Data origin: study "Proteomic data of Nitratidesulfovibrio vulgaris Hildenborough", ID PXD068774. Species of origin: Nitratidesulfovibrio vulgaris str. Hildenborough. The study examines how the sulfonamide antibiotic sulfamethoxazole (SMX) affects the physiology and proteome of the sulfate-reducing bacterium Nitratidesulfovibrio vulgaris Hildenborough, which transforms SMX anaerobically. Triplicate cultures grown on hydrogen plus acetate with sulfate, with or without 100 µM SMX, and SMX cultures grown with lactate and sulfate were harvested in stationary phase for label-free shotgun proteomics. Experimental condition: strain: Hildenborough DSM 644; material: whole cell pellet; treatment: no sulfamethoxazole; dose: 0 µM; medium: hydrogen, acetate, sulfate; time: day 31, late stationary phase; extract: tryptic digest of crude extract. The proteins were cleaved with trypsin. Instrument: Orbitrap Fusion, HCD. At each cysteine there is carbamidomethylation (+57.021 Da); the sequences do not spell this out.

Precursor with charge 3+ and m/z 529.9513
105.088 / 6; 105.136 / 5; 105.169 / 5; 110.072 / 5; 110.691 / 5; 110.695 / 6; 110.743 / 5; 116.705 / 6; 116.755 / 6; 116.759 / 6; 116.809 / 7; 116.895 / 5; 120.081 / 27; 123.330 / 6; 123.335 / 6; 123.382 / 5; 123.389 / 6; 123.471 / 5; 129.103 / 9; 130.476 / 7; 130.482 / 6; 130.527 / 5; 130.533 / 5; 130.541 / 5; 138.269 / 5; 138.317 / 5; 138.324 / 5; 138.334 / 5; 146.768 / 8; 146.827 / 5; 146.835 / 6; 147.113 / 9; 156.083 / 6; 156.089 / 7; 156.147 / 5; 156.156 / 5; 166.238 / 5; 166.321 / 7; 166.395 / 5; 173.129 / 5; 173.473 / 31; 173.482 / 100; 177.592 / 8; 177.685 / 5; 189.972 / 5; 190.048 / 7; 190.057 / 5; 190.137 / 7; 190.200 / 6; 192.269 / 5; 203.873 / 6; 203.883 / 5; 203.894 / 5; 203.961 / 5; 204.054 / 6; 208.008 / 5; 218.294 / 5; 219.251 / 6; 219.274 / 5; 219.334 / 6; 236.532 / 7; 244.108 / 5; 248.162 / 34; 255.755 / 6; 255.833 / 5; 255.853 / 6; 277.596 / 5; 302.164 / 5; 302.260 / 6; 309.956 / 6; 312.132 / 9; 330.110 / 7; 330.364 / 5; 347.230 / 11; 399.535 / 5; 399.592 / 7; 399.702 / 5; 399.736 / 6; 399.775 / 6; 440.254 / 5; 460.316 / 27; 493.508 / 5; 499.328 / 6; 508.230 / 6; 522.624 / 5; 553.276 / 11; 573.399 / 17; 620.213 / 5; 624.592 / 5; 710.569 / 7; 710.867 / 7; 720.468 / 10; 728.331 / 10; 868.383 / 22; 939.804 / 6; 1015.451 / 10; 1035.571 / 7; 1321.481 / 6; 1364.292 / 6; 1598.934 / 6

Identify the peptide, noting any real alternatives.
LSSHQGEEFILVTK
Confidence: very high

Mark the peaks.
147.11: y1; 248.16: y2; 347.23: y3; 460.32: y4; 573.40: y5; 720.47: y6; 1035.57: y9; 553.28: b5; 868.38: b8; 1015.45: b9; 508.23: b9^2; 129.10: y1-H2O; 173.13: a2; 312.13: internal SSH; 110.07: H immonium; 120.08: F immonium

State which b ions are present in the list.
b5, b8 and b9.

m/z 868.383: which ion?
The peak at m/z 868.383 is assigned to b8, which represents the first 8 residues (LSSHQGEE), charge 1+.